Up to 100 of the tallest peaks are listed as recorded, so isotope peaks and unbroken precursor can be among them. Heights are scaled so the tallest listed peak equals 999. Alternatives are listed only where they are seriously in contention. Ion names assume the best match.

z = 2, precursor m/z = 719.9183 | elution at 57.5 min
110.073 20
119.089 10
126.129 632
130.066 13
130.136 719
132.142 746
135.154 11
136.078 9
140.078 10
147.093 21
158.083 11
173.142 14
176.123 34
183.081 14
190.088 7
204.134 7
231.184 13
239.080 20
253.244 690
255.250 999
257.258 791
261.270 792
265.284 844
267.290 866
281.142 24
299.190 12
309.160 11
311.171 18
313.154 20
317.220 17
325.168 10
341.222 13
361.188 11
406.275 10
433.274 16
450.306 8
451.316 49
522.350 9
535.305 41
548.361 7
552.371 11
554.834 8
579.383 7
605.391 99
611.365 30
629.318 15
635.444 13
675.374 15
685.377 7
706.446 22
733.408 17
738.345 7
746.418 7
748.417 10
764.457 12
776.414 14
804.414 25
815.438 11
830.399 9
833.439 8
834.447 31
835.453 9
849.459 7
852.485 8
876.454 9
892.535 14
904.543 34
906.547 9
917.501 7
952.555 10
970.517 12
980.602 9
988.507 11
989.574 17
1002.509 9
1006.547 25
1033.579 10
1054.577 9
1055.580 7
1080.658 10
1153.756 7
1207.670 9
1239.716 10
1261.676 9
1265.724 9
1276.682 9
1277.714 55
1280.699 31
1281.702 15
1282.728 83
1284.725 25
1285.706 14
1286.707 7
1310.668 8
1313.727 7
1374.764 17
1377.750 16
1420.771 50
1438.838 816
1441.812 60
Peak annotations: y1 = 451.316; y3 = 605.391; y4 = 706.446; y6 = 904.543; y7 = 1033.579; b2 = 535.305; b4 = 733.408; b5 = 834.447; b7 = 988.507; b7-H2O = 970.517; precursor = 1438.838; reporter = 126.129; reporter = 130.136; reporter = 132.142; reporter = 135.154; b5 isotope = 835.453
Top hit: [TMTpro]-TEPTTPGK[TMTpro]
Match confidence: 90%
Also possible: -
Formula: C51[13C]14H109N11[15N]4O20; Calculated monoisotopic mass: 1437.8324 Da; Error: -7.2 ppm; Protein: RUN and SH3 domain containing 1 (Rusc1, A0A8C2LMR7); Position in protein: 905-912; Observed mass: 1437.822 Da; Order taken from the database: P3-T4, P6-G7

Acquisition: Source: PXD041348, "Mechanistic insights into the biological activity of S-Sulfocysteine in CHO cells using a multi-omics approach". Species sampled: Cricetulus griseus. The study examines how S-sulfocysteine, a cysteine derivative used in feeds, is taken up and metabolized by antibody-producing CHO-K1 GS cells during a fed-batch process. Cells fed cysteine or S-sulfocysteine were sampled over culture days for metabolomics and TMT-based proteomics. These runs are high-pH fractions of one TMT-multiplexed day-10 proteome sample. Sample conditions: run type: fraction series; strain: CHO-K1 GS; material: cells; extract: tryptic peptides, high pH reversed-phase fraction; fraction: fraction 2. Proteins were subjected to digestion with trypsin. Recorded on timsTOF Pro.